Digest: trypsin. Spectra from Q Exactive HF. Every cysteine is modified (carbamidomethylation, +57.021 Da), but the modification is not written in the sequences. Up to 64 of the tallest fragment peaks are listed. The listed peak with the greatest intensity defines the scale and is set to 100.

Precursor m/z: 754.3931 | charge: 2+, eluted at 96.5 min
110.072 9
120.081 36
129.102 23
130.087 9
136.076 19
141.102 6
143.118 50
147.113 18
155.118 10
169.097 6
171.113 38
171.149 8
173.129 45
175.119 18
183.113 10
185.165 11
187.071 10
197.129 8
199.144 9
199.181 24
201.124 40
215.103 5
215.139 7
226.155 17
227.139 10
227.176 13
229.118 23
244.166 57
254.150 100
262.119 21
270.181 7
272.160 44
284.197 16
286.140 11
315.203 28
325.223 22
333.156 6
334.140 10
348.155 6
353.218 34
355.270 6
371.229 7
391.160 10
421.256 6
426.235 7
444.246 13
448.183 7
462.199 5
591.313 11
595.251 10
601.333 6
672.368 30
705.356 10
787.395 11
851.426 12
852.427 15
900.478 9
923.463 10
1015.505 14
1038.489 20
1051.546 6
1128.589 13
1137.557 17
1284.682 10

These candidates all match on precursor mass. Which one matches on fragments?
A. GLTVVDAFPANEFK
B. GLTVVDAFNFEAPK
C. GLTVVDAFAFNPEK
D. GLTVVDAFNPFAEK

GLTVVDAFNFEAPK, choice B.

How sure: near certain, 99%
Peaks accounted for: {"147.113": "y1", "244.166": "y2", "315.203": "y3", "444.246": "y4", "591.313": "y5", "705.356": "y6", "852.427": "y7", "923.463": "y8", "1038.489": "y9", "1137.557": "y10", "171.113": "b2", "272.160": "b3", "371.229": "b4", "129.102": "y1-H2O", "130.087": "y1-NH3", "226.155": "y2-H2O", "227.139": "y2-NH3", "426.235": "y4-H2O", "254.150": "b3-H2O", "353.218": "b4-H2O", "143.118": "a2", "141.102": "int AP-CO", "169.097": "int AP", "171.149": "int VV-CO", "173.129": "int TV-CO", "183.113": "int TV-H2O", "187.071": "int DA", "197.129": "int LT-H2O", "199.144": "int VV", "201.124": "int TV", "215.103": "int VD", "215.139": "int LT", "262.119": "int FN", "286.140": "int VDA", "333.156": "int AFN", "334.140": "int DAF", "348.155": "int FEA", "391.160": "int NFE", "448.183": "int DAFN", "462.199": "int NFEA", "120.081": "F immonium"}